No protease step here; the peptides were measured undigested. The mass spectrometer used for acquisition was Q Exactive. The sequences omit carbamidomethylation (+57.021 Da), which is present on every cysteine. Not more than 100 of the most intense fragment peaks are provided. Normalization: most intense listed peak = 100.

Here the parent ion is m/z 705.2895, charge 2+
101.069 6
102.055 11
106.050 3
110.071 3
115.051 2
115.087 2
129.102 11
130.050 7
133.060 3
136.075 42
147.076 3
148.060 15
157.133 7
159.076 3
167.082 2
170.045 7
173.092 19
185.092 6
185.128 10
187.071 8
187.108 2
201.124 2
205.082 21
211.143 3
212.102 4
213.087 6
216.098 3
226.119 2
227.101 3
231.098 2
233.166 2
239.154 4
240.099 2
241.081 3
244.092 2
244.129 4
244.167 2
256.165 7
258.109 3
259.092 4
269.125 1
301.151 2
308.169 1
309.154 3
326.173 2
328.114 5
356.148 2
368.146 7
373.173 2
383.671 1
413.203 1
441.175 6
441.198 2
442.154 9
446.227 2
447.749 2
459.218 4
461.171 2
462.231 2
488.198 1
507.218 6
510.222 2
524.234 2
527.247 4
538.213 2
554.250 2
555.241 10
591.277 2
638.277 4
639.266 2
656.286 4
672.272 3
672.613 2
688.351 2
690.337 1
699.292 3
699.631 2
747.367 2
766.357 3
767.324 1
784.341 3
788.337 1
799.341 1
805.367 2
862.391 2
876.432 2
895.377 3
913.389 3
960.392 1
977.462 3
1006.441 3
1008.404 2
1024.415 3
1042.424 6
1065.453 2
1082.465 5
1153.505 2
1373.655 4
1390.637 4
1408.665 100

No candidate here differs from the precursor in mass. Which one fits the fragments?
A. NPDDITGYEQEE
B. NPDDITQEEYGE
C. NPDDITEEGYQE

Result: B, NPDDITQEEYGE.

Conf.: 99%
Assignments: Imm-Q at 101.069, Imm-E at 102.055, y1-H2O at 130.050, Imm-Y at 136.075, y1 at 148.060, y2-H2O at 187.071, y2 at 205.082, b2 at 212.102, int(PDD) at 328.114, y3 at 368.146, int(PDDI) at 441.198, b4 at 442.154, int(TQEE) at 488.198, a5 at 527.247, b5-NH3 at 538.213, b5 at 555.241, b6-H2O at 638.277, b6-NH3 at 639.266, b6 at 656.286, b7-NH3 at 767.324, b7 at 784.341, b8-H2O at 895.377, b8 at 913.389, b9-H2O at 1024.415, b9 at 1042.424